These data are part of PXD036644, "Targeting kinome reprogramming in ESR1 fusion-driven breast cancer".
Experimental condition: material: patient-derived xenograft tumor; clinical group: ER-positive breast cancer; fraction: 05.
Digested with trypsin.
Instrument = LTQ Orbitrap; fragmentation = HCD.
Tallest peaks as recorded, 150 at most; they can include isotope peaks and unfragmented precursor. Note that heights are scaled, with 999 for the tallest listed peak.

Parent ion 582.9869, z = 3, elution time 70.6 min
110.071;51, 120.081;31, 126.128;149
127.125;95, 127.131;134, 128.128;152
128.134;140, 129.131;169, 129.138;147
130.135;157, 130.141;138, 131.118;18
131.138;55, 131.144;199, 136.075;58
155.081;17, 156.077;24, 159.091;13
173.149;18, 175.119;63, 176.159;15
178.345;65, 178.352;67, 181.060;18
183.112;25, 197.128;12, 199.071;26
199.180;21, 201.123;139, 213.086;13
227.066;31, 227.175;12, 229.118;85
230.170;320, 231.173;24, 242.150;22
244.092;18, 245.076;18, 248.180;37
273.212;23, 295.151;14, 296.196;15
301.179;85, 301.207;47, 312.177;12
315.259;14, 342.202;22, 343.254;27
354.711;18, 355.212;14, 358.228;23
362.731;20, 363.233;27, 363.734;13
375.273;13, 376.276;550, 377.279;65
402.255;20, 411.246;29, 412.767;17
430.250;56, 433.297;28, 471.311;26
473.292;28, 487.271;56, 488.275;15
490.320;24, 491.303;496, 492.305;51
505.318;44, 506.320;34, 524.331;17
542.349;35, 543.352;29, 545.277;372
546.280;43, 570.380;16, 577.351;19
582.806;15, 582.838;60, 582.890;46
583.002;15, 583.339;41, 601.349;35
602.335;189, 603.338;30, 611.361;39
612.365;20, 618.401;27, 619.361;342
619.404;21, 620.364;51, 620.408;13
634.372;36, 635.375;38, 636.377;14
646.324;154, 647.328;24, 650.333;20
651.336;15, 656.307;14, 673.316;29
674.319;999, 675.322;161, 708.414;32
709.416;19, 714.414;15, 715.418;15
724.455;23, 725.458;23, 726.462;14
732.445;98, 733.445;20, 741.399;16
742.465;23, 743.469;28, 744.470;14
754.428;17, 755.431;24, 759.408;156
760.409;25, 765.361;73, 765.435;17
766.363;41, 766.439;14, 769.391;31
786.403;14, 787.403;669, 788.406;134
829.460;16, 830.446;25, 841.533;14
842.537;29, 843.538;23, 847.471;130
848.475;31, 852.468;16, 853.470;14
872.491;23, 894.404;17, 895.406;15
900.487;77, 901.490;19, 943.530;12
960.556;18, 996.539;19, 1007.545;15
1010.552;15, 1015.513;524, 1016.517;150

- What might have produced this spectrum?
  [TMT6plex]-AEDELLDLQDK[TMT6plex], probability 0.99

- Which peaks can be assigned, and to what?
  126.128 = reporter; 127.125 = reporter; 127.131 = reporter; 128.128 = reporter; 128.134 = reporter; 129.131 = reporter; 129.138 = reporter; 130.135 = reporter; 130.141 = reporter; 131.138 = reporter; 131.144 = reporter; 199.180 = internal-LL-CO; 201.123 = internal-LD-CO; 227.066 = internal-ED-H2O; 227.175 = internal-LL; 229.118 = internal-LD; 230.170 = whole tag; 231.173 = whole tag isotope; 242.150 = internal-LQ; 244.092 = internal-QD; 245.076 = internal-ED; 273.212 = a1; 301.179 = y3-H2O++; 301.207 = b1; 342.202 = internal-LLD; 376.276 = y1; 377.279 = y1 isotope; 402.255 = a2; 430.250 = b2; 473.292 = y2-H2O; 491.303 = y2; 492.305 = y2 isotope; 545.277 = b3; 546.280 = b3 isotope; 601.349 = y3-H2O; 602.335 = y3-NH3; 603.338 = y3-NH3 isotope; 619.361 = y3; 620.364 = y3 isotope; 646.324 = a4; 647.328 = a4 isotope; 656.307 = b4-H2O; 674.319 = b4; 675.322 = b4 isotope; 715.418 = y4-NH3; 732.445 = y4; 759.408 = a5; 760.409 = a5 isotope; 769.391 = b5-H2O; 787.403 = b5; 788.406 = b5 isotope; 829.460 = y5-H2O; 830.446 = y5-NH3; 847.471 = y5; 848.475 = y5 isotope; 872.491 = a6; 900.487 = b6; 901.490 = b6 isotope; 943.530 = y6-NH3; 960.556 = y6; 1015.513 = b7; 1016.517 = b7 isotope
Likely also present: [TMT6plex]-VLQATVVAVGSGGK[TMT6plex] [z=3] - 433.297 = y2; 490.320 = y3; 570.380 = b3; 577.351 = y4; 634.372 = y5; 733.445 = y6; 742.465 = b5; 841.533 = b6